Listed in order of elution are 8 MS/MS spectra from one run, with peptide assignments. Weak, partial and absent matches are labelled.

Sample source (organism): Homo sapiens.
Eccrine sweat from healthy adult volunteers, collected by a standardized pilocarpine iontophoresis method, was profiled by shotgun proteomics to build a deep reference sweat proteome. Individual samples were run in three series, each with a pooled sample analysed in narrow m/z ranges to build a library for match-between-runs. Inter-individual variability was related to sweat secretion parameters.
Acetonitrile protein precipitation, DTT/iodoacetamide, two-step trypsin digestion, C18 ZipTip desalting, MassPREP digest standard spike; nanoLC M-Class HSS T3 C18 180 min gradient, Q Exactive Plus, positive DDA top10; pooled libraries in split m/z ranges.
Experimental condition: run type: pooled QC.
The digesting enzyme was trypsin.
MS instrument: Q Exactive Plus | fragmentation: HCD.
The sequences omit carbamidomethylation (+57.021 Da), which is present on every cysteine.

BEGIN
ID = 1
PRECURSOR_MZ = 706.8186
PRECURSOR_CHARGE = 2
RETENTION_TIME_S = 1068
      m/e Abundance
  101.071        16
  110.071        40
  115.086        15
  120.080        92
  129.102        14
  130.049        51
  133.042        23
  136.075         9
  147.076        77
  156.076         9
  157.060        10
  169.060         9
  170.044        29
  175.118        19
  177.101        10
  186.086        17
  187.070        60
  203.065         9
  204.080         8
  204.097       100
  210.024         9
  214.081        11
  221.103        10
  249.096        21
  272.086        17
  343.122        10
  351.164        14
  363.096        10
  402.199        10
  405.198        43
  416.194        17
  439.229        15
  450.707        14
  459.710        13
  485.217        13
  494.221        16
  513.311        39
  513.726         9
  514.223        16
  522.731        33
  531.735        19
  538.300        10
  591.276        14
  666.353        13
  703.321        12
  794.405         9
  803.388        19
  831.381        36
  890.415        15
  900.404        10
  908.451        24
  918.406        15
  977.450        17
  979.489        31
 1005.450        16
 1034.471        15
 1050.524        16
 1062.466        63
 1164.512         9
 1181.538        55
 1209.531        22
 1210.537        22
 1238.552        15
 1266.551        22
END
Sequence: SDCAANQQVTYR
ID confidence: 0.90
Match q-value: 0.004
Organism: Homo sapiens
Termini: one end was not made by the enzyme
Peak labels: [(101.071, "Imm-Q"), (133.042, "Imm-C(cam)"), (136.075, "Imm-Y"), (175.118, "y1"), (203.065, "b2"), (363.096, "b3"), (439.229, "y3"), (538.300, "y4"), (666.353, "y5"), (794.405, "y6"), (908.451, "y7"), (979.489, "y8"), (1050.524, "y9")]

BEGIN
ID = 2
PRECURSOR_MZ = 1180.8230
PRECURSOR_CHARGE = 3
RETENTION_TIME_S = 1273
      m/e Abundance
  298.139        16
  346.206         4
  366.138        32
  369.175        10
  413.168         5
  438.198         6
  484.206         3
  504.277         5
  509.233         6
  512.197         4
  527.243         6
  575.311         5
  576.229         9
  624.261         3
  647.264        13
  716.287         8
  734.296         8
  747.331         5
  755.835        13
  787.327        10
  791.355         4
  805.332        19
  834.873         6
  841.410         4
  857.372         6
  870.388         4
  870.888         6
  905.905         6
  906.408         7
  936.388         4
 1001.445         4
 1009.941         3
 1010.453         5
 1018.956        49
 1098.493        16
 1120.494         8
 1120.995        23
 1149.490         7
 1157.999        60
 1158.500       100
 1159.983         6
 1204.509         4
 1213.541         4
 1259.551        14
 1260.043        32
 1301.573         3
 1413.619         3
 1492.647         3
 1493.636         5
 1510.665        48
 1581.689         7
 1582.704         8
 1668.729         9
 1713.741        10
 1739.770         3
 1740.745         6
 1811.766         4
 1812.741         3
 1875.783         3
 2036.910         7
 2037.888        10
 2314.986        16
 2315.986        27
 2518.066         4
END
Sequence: none found

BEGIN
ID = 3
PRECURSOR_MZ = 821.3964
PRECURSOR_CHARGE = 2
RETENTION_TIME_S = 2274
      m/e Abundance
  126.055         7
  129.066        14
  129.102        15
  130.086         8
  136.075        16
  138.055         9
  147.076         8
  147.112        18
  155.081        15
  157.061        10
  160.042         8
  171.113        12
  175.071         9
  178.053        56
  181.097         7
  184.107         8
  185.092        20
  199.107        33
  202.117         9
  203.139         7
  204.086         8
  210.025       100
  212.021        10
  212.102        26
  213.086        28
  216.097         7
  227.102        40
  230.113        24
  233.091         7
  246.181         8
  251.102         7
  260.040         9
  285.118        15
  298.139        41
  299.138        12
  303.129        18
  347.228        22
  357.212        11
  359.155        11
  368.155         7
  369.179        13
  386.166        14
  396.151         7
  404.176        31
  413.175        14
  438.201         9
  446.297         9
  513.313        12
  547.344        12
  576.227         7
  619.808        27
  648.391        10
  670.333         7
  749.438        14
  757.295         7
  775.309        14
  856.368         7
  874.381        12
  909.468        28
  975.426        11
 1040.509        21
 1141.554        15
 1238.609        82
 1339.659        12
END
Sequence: SSQTPTMCTTTVTVK
ID confidence: 0.99
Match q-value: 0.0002
Organism: Homo sapiens
Termini: one end was not made by the enzyme
Peak labels: [(129.102, "y1-H2O"), (130.086, "y1-NH3"), (147.076, "a2"), (147.112, "y1"), (157.061, "b2-H2O"), (175.071, "b2"), (246.181, "y2"), (285.118, "b3-H2O"), (303.129, "b3"), (347.228, "y3"), (386.166, "b4-H2O"), (404.176, "b4"), (446.297, "y4"), (547.344, "y5"), (619.808, "y11++"), (648.391, "y6"), (670.333, "y12++"), (749.438, "y7"), (909.468, "y8"), (1040.509, "y9"), (1141.554, "y10"), (1238.609, "y11"), (1339.659, "y12")]

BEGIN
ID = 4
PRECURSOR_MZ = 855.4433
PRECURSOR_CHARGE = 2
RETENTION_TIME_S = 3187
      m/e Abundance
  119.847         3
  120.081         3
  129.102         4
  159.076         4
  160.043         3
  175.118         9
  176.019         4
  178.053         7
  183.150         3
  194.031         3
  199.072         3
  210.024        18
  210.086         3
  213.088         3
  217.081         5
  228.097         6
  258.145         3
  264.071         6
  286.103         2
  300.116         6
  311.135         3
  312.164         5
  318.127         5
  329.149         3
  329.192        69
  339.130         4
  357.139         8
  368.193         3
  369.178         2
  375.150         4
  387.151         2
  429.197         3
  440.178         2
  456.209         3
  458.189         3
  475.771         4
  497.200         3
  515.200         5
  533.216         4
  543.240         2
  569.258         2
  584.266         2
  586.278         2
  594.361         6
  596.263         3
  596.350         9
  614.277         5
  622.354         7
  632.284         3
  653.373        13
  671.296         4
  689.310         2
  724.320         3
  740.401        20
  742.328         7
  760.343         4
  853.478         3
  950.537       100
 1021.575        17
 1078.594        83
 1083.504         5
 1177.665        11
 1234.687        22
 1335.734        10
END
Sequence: ASSETGVGAPISGPGIPGR
ID confidence: 0.99
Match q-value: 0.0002
Organism: Homo sapiens
Termini: one end was not made by the enzyme
Peak labels: [(159.076, "b2"), (175.118, "y1"), (199.072, "SE-H2O internal"), (217.081, "SE internal"), (228.097, "b3-H2O"), (258.145, "TGV internal"), (300.116, "SET-H2O internal"), (312.164, "y3-NH3"), (318.127, "SET internal"), (329.192, "y3"), (357.139, "b4-H2O"), (375.150, "b4"), (458.189, "b5-H2O"), (475.771, "y10++"), (533.216, "b6"), (596.350, "y6"), (614.277, "b7-H2O"), (632.284, "b7"), (653.373, "y7"), (671.296, "b8-H2O"), (689.310, "b8"), (740.401, "y8"), (742.328, "b9-H2O"), (760.343, "b9"), (853.478, "y9"), (950.537, "y10"), (1021.575, "y11"), (1078.594, "y12"), (1177.665, "y13"), (1234.687, "y14"), (1335.734, "y15")]

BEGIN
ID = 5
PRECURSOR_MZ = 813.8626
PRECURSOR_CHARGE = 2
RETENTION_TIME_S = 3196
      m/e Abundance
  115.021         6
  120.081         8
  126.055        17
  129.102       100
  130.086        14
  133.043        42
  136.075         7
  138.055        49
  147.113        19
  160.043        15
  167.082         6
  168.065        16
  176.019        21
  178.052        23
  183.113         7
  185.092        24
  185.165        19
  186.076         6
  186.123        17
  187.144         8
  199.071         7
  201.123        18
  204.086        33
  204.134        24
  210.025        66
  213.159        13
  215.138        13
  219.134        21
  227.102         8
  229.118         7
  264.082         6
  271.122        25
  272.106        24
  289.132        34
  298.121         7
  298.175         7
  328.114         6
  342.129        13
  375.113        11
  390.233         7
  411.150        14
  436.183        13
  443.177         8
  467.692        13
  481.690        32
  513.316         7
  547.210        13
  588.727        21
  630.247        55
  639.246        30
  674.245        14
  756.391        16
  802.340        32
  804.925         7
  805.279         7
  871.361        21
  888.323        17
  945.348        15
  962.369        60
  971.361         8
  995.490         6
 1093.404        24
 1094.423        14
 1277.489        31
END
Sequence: CKPEDTACMTTLVT
ID confidence: 0.80
Peak labels: [(133.043, "a1"), (201.123, "y2-H2O"), (219.134, "y2"), (271.122, "b2-H2O"), (272.106, "b2-NH3"), (289.132, "b2"), (342.129, "PED internal"), (443.177, "PEDT internal"), (481.690, "b8++"), (547.210, "b9++"), (588.727, "b10-H2O++"), (630.247, "b5"), (639.246, "b11-H2O++"), (674.245, "PEDTAC internal"), (802.340, "b7"), (945.348, "b8-NH3"), (962.369, "b8"), (1093.404, "b9"), (1277.489, "b11-H2O")]

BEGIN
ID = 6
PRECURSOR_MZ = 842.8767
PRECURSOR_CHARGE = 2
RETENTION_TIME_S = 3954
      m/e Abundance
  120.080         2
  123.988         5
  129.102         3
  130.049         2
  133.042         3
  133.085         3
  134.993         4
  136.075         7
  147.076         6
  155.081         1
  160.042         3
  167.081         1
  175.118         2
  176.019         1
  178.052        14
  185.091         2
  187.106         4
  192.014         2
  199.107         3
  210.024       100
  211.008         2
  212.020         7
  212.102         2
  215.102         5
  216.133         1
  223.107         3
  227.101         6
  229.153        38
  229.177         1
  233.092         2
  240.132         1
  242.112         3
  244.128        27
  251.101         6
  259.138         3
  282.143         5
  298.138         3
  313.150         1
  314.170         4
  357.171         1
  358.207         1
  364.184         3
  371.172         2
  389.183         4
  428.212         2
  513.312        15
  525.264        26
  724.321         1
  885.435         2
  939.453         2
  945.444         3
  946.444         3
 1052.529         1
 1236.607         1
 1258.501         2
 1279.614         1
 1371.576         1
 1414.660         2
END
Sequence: SYLMTNYESAPPSPQ
ID confidence: 0.75
Peak labels: [(130.049, "y1-NH3"), (136.075, "Imm-Y"), (147.076, "y1"), (223.107, "a2"), (227.101, "y2-NH3"), (233.092, "b2-H2O"), (244.128, "y2"), (251.101, "b2"), (282.143, "PPS internal"), (313.150, "y3-H2O"), (364.184, "b3"), (428.212, "y4"), (525.264, "y5")]

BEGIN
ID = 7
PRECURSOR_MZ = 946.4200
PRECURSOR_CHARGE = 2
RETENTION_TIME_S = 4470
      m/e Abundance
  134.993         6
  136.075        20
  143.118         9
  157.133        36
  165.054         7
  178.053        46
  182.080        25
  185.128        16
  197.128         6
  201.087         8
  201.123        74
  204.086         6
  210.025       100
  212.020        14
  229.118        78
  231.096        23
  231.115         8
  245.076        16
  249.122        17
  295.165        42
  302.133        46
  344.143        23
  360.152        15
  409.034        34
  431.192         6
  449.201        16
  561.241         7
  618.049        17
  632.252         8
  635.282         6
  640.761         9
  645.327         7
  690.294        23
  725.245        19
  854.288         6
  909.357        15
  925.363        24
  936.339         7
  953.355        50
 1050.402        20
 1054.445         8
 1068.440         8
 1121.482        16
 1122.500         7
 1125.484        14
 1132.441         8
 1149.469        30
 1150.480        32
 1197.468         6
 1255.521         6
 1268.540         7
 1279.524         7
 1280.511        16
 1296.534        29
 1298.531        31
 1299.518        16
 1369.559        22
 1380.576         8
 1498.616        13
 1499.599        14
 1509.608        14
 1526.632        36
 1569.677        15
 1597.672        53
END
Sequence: VEDENDNHPVFTEAIY
ID confidence: 0.99
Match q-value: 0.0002
Organism: Homo sapiens
Termini: one end was not made by the enzyme
Peak labels: [(136.075, "Imm-Y"), (157.133, "AI-CO internal"), (182.080, "y1"), (185.128, "AI internal"), (197.128, "PV internal"), (201.087, "EA internal"), (201.123, "a2"), (229.118, "b2"), (231.096, "TE internal"), (245.076, "ED internal"), (249.122, "FT internal"), (295.165, "y2"), (302.133, "TEA internal"), (344.143, "b3"), (449.201, "FTEA internal"), (690.294, "b12-H2O++"), (925.363, "a8"), (936.339, "b8-NH3"), (953.355, "b8"), (1050.402, "b9"), (1121.482, "a10"), (1132.441, "b10-NH3"), (1149.469, "b10"), (1150.480, "b10 isotope"), (1268.540, "a11"), (1279.524, "b11-NH3"), (1296.534, "b11"), (1380.576, "b12-NH3"), (1509.608, "b13-NH3"), (1526.632, "b13"), (1569.677, "a14"), (1597.672, "b14")]

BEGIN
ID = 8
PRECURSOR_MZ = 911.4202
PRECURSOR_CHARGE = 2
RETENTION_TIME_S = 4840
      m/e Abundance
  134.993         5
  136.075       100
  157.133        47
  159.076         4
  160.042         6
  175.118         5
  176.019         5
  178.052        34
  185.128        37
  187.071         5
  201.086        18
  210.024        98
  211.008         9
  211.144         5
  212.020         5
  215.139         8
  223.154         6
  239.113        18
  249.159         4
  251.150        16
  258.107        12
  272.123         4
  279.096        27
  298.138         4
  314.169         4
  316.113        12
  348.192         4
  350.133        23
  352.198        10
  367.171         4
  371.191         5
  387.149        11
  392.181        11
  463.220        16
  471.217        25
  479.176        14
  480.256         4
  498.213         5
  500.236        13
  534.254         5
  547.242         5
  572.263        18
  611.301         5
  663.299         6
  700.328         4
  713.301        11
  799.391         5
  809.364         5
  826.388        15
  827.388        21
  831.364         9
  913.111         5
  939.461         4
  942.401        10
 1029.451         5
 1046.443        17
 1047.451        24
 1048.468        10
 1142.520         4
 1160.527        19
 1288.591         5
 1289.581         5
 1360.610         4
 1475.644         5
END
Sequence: ALYDAELSQMQTHISD
ID confidence: 0.99
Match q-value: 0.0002
Termini: one end was not made by the enzyme
Peak labels: [(136.075, "Imm-Y"), (157.133, "a2"), (185.128, "b2"), (314.169, "AEL internal"), (316.113, "DAE internal"), (348.192, "b3"), (350.133, "YDA internal"), (352.198, "THI internal"), (367.171, "QTH internal"), (392.181, "LYD internal"), (463.220, "b4"), (471.217, "y4"), (479.176, "YDAE internal"), (480.256, "QTHI internal"), (498.213, "MQTH internal"), (534.254, "b5"), (572.263, "y5"), (663.299, "b6"), (700.328, "y6"), (831.364, "y7"), (942.401, "y8-NH3"), (1046.443, "y9"), (1142.520, "y10-NH3"), (1288.591, "y11")]